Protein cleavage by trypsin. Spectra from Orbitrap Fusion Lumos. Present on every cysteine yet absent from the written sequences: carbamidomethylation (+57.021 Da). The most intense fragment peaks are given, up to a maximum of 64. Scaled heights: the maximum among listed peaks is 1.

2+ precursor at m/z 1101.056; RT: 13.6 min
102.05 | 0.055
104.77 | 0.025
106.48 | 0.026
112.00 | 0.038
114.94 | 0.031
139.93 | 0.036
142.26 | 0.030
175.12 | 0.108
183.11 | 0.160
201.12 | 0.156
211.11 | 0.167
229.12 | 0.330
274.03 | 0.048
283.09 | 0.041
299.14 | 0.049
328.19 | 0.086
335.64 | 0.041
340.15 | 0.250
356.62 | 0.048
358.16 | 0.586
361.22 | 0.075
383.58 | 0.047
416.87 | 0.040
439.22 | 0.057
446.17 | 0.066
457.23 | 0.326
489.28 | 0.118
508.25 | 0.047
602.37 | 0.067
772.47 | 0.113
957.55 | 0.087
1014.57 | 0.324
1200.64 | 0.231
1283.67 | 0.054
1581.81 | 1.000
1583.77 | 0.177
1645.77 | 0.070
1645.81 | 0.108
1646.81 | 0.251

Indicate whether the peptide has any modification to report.
Yes, this peptide has oxidation on M9.

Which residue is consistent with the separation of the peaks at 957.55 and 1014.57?
Spacing 57.02 -> glycine (G), residue mass 57.02.

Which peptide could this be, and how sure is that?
{"EVEVVPSNM[+15.9949]WGGQGLLGASVR": "near certain"}

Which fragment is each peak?
y1 175.12; y3 361.22; y5 489.28; y6 602.37; y8 772.47; y10 957.55; y11 1014.57; y12 1200.64; y16 1645.81; b2 229.12; b3 358.16; b4 457.23; y16-CH4SO 1581.81; b2-H2O 211.11; b3-H2O 340.15; b4-H2O 439.22; a1 102.05; a2 201.12; internal PSN 299.14; internal VEV 328.19; internal PSNM[+15.9949] 446.17

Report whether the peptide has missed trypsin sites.
Missed cleavages: none.